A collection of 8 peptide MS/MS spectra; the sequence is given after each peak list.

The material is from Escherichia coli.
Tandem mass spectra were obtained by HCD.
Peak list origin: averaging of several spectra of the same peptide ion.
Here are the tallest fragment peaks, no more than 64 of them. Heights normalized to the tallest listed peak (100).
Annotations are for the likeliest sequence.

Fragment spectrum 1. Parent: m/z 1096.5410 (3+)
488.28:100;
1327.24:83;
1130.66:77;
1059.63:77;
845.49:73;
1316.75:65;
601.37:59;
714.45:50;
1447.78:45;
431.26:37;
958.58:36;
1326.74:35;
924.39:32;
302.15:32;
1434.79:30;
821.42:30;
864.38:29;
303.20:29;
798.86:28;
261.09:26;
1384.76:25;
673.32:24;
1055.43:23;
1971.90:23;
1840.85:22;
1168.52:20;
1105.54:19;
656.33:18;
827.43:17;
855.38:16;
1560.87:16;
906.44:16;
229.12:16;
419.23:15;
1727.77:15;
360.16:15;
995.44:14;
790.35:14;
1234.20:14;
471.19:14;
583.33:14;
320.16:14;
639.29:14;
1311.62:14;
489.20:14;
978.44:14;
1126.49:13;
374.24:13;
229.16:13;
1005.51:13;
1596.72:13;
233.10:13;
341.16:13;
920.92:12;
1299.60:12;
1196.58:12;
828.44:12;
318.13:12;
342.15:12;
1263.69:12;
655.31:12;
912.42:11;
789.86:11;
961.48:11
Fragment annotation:
ion	m/z
y3	303.20
y4	374.24
y5	431.26
y6	488.28
y7	601.37
y8	714.45
y9	845.49
y10	958.58
y11	1059.63
y12	1130.66
y13	1316.75
y14	1447.78
y15	1560.87
b2	261.09
b3	360.16
b4	489.20
b6	673.32
b11	1196.58
b12	1311.62
b15	1596.72
b15++	798.86
b16	1727.77
b16++	864.38
b17	1840.85
b17++	920.92
b18	1971.90
b3-H2O	342.15
b4-H2O	471.19
b6-H2O	655.31
b15-H2O++	789.86
b15-NH3++	790.35
b16-H2O++	855.38
b17-NH3++	912.42
a2	233.10
int(VE)	229.12
int(MW)	318.13
int(PAHFAD)	639.29
ID: EMVELAPAHFADGNNMLMWATLMLLGGAVGK
Conf.: 99%
Also possible: nothing close
Protein: NADH-quinone oxidoreductase subunit L (nuoL, P33607)

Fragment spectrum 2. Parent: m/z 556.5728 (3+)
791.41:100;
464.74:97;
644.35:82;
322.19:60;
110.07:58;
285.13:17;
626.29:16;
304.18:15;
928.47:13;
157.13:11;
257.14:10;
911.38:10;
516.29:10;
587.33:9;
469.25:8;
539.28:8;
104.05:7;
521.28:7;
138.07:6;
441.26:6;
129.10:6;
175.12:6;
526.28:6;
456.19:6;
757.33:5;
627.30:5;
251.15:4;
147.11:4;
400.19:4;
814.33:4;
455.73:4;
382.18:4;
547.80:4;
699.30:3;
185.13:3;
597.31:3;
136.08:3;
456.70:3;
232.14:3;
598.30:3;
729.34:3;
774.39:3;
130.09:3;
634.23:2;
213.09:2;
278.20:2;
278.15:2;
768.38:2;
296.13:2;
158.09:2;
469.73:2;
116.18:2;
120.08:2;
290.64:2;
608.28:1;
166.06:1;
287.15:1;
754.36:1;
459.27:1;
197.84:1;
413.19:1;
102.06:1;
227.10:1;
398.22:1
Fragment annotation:
ion	m/z
y1	147.11
y2	278.15
y5	699.30
y6	814.33
y7	911.38
b3	400.19
b5	626.29
b6	757.33
y1-H2O	129.10
y1-NH3	130.09
b3-H2O	382.18
b5-H2O	608.28
a1	102.06
a5	598.30
a6	729.34
Imm-M	104.05
Imm-Y	136.08
b5 M+1	627.30
ID: ERNPEMPDYEEMK
Conf.: 90%
Also possible: nothing close
Protein: Probable dimethyl sulfoxide reductase chain YnfF (ynfF, P77783)

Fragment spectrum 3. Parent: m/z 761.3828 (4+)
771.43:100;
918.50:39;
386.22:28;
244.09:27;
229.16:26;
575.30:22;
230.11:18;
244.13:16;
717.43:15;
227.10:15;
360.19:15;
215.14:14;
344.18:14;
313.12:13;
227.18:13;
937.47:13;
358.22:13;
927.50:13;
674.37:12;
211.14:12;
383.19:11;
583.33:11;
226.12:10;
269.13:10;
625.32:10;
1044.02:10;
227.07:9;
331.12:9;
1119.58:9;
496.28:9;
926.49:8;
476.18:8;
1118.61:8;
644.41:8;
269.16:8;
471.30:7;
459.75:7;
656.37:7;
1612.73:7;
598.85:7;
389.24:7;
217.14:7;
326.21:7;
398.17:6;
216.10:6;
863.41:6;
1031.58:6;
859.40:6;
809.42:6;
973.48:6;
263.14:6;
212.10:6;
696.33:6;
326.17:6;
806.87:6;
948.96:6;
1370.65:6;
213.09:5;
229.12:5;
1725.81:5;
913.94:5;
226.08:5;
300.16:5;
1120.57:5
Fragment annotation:
ion	m/z
y3	389.24
y5	575.30
y6	674.37
y7	771.43
y7++	386.22
y8	918.50
y8++	459.75
y9	1031.58
y10	1118.61
b2	244.09
b3	331.12
b13	1612.73
b13++	806.87
b14	1725.81
b14++	863.41
b2-H2O	226.08
b2-NH3	227.07
b3-H2O	313.12
b4-H2O	476.18
a2	216.10
int(TL)	215.14
int(GEL)	300.16
int(LFP)	358.22
int(PVGE)	383.19
int(SYF)	398.17
int(PVGEL)	496.28
int(PVGELE)	625.32
ID: DQSYFLYTLSHEQIAQSLFPVGELEK
Conf.: 90%
Also possible: nothing close
Protein: tRNA-specific 2-thiouridylase MnmA (mnmA, P25745)

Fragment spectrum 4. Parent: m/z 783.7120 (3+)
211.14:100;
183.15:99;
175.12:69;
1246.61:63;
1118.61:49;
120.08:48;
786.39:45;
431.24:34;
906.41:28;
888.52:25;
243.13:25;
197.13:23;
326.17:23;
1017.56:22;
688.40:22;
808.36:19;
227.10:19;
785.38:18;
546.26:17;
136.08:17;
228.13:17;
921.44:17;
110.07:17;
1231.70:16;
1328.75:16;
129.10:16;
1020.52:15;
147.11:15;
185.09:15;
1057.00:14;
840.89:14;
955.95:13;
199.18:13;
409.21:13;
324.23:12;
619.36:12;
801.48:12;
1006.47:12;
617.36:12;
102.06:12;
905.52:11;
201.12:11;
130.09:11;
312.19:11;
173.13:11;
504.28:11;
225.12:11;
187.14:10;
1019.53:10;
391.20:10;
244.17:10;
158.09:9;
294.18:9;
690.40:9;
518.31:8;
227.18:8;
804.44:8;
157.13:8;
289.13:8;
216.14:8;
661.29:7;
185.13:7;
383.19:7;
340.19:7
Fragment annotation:
ion	m/z
y1	175.12
y4	518.31
y5	619.36
y6	690.40
y7	804.44
y10	1019.53
y15++	786.39
b2	243.13
y1-NH3	158.09
y2-NH3	289.13
b2-H2O	225.12
b3-H2O	326.17
a1	102.06
Imm-F	120.08
ID: ELTTVM[+15.9949]SNSFGFGGTNATLVMR
Conf.: 90%
Also possible: nothing close
Protein: 3-oxoacyl-[acyl-carrier-protein] synthase 1 (fabB, P0A953)

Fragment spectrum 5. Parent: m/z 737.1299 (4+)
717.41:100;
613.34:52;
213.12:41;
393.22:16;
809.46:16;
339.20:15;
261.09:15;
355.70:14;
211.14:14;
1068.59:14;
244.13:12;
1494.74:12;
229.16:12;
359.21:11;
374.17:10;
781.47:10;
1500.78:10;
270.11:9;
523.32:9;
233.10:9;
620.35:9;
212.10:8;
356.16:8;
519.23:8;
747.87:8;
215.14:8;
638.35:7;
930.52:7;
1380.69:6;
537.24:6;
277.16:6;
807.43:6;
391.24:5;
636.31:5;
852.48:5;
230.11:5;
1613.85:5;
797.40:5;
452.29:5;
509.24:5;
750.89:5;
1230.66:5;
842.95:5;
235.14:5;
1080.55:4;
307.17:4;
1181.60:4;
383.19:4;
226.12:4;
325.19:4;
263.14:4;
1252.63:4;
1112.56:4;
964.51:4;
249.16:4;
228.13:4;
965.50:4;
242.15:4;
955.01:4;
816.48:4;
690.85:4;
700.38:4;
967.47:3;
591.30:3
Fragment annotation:
ion	m/z
y3	393.22
y5	620.35
y6	717.41
y6++	359.21
y7	816.48
y8	930.52
y11	1230.66
y17++	964.51
b2	261.09
b3	374.17
b4	537.24
b5	636.31
y6-NH3	700.38
b3-H2O	356.16
b4-H2O	519.23
a2	233.10
a4	509.24
int(PGD)	270.11
int(PNL)	325.19
int(PGDL)	383.19
ID: EMIYVPGDLFSVNHLTAQNVPNLFAR
Conf.: 90%
Also possible: nothing close
Protein: Phosphatidylserine decarboxylase proenzyme (psd, P0A8K1)

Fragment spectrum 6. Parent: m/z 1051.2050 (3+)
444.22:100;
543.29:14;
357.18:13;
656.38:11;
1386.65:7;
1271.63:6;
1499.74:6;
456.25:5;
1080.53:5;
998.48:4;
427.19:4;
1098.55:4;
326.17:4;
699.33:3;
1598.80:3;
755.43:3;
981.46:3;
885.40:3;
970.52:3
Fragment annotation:
ion	m/z
y4	444.22
y5	543.29
y6	656.38
y12	1271.63
y13	1386.65
y14	1499.74
y15	1598.80
b3	357.18
b4	456.25
b6	699.33
b8	885.40
b9	998.48
y4-NH3	427.19
b9-NH3	981.46
b10-NH3	1080.53
ID: DQLVNEGELVLETLVIDGDENTVLVPGDR
Conf.: 99%
Also possible: nothing close
Protein: tRNA U34 carboxymethyltransferase (cmoB, P76291)

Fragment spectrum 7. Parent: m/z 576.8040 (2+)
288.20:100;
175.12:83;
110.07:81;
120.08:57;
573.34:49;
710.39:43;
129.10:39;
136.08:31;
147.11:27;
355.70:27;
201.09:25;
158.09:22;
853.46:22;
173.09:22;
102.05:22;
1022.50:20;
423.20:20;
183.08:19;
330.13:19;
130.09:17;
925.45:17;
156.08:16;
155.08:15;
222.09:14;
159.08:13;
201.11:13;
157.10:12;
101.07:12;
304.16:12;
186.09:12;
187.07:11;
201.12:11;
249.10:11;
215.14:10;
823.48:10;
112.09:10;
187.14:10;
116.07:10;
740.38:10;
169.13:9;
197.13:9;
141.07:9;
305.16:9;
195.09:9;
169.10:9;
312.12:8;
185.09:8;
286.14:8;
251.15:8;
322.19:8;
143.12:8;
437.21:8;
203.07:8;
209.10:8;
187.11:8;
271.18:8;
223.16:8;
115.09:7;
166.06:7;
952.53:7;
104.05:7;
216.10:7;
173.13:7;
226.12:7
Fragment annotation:
ion	m/z
y1	175.12
y2	288.20
y5	573.34
y6	710.39
y6++	355.70
y7	823.48
y8	952.53
b2	201.09
b3	330.13
y1-NH3	158.09
y2-NH3	271.18
b2-H2O	183.08
b3-H2O	312.12
a1	102.05
a2	173.09
int(HG)	195.09
int(IH-CO)	223.16
int(IH)	251.15
int(GID)	286.14
int(HGID)	423.20
int(EIHG)	437.21
Imm-H	110.07
Imm-R-NH3	112.09
ID: EAEIHGIDLR
Conf.: 99%
Also possible: nothing close
Protein: Phosphoenolpyruvate-dependent phosphotransferase system (ptsP, P37177)

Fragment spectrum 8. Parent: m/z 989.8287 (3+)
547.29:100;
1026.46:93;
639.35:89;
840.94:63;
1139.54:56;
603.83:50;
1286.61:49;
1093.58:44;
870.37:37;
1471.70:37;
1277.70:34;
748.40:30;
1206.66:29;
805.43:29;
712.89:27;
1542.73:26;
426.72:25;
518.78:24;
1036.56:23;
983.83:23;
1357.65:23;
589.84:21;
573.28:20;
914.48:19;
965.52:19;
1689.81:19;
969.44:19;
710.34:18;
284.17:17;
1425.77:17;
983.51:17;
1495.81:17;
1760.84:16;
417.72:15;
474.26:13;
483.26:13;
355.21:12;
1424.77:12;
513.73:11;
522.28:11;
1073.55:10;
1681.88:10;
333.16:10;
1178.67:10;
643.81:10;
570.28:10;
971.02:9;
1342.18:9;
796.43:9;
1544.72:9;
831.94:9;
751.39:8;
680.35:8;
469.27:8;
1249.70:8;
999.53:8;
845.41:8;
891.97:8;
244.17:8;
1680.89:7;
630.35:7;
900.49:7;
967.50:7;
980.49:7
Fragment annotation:
ion	m/z
y2	284.17
y3	355.21
y5	573.28
y6	710.34
y7	870.37
y8	969.44
y9	1026.46
y9++	513.73
y10	1139.54
y10++	570.28
y11	1286.61
y11++	643.81
y12	1357.65
b4	522.28
b6	680.35
b7	751.39
b8++	426.72
b9	965.52
b9++	483.26
b10	1036.56
b10++	518.78
b11	1093.58
b11++	547.29
b12	1206.66
b12++	603.83
b13	1277.70
b13++	639.35
b14	1424.77
b14++	712.89
b15	1495.81
b15++	748.40
b17	1681.88
b8-H2O++	417.72
b9-H2O++	474.26
b13-H2O++	630.35
a12	1178.67
a13	1249.70
precursor-H2O+++	983.83
b14 M+1	1425.77
ID: ERVHSAATIAGIAFAN[+0.9840]AFLGVC[+57.0215]HSMAHK
Conf.: 99%
Also possible: nothing close
Protein: Bifunctional aldehyde-alcohol dehydrogenase AdhE (adhE, P0A9Q7)